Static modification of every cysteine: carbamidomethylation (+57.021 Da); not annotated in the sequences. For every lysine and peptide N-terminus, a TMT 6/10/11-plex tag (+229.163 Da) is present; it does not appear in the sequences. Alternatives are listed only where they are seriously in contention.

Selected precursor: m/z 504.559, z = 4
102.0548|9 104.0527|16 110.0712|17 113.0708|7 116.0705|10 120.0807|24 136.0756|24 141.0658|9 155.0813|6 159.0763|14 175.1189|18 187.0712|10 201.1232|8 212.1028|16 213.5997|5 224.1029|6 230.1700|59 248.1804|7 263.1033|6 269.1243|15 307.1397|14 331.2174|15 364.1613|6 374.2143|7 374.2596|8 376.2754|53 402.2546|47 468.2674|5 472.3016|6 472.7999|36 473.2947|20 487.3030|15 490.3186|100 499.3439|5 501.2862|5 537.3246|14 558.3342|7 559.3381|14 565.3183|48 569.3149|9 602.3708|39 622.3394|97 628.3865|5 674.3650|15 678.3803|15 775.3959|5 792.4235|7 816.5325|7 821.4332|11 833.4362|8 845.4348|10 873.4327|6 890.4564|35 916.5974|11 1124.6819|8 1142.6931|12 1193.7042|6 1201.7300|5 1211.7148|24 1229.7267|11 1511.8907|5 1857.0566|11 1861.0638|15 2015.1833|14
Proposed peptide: KAASQPTSLAPEK
Certainty: confident, 99%
Also possible: none close
PTMs: only the fixed ones | Elemental formula: C81[13C]12H158N19[15N]3O26 | Calculated monoisotopic mass: 2014.2031 Da | Backbone bonds with an ion: 6 of 12 | Protein match: Membrane-bound acylglycerophosphatidylinositol O-acyltransferase MBOAT7 (MBOAT7, Q96N66)
Matched peaks: 230.1700 = cleaved tag; 376.2754 = y1; 602.3708 = y3; 472.7999 = b5^2+; 1211.7148 = b8-18; 487.3030 = y2-18; 1142.6931 = b7; 1229.7267 = b8; 102.0548 = E immonium; 1124.6819 = b7-18; 816.5325 = b4; 1201.7300 = a8

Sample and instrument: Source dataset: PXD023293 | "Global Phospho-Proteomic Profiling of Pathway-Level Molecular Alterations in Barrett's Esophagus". Organism of origin: Homo sapiens. Experimental condition: material: esophageal biopsy; multiplexed: Barrett's esophagus, paired adjacent normal and non-Barrett's control biopsies. Digestion protease: trypsin. Tandem mass spectra were obtained on Q Exactive HF-X. These are deconvoluted peaks, so an ion of higher charge, the precursor included, can appear at its 1+ m/z.